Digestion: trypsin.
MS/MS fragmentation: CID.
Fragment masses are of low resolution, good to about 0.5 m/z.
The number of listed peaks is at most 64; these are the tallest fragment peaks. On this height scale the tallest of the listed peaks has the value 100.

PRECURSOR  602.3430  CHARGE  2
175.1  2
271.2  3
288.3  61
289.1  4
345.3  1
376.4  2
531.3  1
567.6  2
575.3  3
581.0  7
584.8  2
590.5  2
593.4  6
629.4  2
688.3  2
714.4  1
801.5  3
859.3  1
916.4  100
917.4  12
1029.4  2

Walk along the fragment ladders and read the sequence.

The precursor ion (m/z 602.3430, charge 2+) has a neutral mass of 1202.671 Da.

y ions, from the C-terminus, starting at water plus a proton (19.018):
y1 175.1: +156.1 = R
y2 288.3: +113.2 = L/I
y 629.4: +341.1 = residues not identified by this step
From the end of the y ladder to the whole peptide (MH+): 574.3 = residues not identified by this step

b ions, from the N-terminus, starting at a proton (1.007):
b 575.3: +574.3 = residues not identified by this step
b 688.3: +113.0 = L/I
b 801.5: +113.2 = L/I
b 916.4: +114.9 = D
Last b ion to MH+ minus water: 269.3 = perhaps L/I + R (order unknown)

Together the steps give <574.3>LLDLR, with each open stretch written as its mass. Each L may be isoleucine.

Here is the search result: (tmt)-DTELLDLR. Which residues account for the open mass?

Gap 574.3 -> (tmt)-DTE (574.280)
Its calculated mass is 1202.671 Da, and the precursor gives 1202.671.

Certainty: almost certain, 99%
Annotation: y1 175.1, y2 288.3, y5 629.4, b3 575.3, b4 688.3, b5 801.5, b6 916.4, y2-NH3 271.2, precursor-H2O++ 593.4, b6 isotope 917.4